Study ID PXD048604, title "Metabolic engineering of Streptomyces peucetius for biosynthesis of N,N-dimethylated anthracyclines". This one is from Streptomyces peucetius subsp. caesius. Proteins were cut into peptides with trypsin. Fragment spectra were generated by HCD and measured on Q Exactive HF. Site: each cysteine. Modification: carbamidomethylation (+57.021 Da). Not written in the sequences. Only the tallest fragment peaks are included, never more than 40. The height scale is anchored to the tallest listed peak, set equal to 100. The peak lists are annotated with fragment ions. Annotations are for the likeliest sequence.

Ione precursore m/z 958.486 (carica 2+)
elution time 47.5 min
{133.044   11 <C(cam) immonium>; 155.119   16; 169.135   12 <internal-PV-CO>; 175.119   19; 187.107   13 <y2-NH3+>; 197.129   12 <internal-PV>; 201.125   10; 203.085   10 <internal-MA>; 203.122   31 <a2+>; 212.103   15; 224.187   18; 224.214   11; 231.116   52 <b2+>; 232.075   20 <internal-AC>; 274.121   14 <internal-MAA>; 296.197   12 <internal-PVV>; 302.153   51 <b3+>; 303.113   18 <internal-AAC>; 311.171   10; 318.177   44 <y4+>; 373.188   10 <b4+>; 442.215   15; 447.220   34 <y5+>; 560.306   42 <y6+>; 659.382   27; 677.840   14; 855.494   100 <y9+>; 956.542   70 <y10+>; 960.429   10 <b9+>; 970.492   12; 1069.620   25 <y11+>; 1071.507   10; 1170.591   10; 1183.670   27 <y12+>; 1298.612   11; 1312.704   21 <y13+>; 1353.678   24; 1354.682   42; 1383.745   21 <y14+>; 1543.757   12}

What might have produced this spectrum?
VMAACAENLTPVVIEGGGK, 0.99

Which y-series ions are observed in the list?
y4, y5, y6, y9, y10, y11, y12, y13 and y14.